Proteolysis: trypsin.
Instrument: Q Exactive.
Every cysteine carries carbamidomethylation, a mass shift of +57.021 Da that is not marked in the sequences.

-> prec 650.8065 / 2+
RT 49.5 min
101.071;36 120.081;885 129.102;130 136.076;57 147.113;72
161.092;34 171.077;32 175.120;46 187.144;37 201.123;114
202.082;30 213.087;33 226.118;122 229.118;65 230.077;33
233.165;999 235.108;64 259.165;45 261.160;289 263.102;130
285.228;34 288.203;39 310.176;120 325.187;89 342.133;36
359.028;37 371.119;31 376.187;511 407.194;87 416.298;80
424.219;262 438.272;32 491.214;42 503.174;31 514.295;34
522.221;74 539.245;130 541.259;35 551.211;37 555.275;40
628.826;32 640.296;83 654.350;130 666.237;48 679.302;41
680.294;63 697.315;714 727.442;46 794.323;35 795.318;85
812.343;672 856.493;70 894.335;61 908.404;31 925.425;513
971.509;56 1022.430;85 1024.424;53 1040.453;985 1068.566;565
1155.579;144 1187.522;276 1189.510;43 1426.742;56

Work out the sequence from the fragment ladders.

Precursor record: m/z 650.8065 | charge 2+ | neutral mass 1299.598 Da.

Reading from the C-terminal end, the y series starts at water plus a proton (19.018):
y1 147.113: +128.095 = K
y2 310.176: +163.063 = Y
y3 424.219: +114.043 = N
y4 539.245: +115.026 = D
y5 640.296: +101.051 = T
y6 697.315: +57.019 = G
y7 812.343: +115.028 = D
y8 925.425: +113.082 = L/I
y9 1040.453: +115.028 = D
y10 1187.522: +147.069 = F
The gap from the last y ion to the whole peptide (MH+) is 113.08, which corresponds to L/I

b series, reading in from the N-terminus, initial value a proton (1.007):
b2 261.160: +260.153 = a gap (could be F + L/I, in either order)
b3 376.187: +115.027 = D

The peptide assignment is IFDLDGTDNYK, for which the calculated mass is 1299.598 Da. Telling L from I takes more than these masses.

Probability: 99%
Peaks accounted for: a2 = 233.165, y9 = 1040.453, imm(F) = 120.081, y6 = 697.315, y7 = 812.343, y8 = 925.425, b3 = 376.187, b2 = 261.160, y10 = 1187.522, y3 = 424.219, internal-FD = 263.102, y1-H2O = 129.102, y4 = 539.245, y2 = 310.176, internal-DL-CO = 201.123, y3-NH3 = 407.194, y7-NH3 = 795.318, y5 = 640.296, y4-NH3 = 522.221, y1 = 147.113, internal-DL = 229.118, internal-FD-CO = 235.108, y6-NH3 = 680.294, imm(Y) = 136.076, internal-FDLD = 491.214, y6-H2O = 679.302, internal-DN = 230.077, y8-NH3 = 908.404, internal-DN-CO = 202.082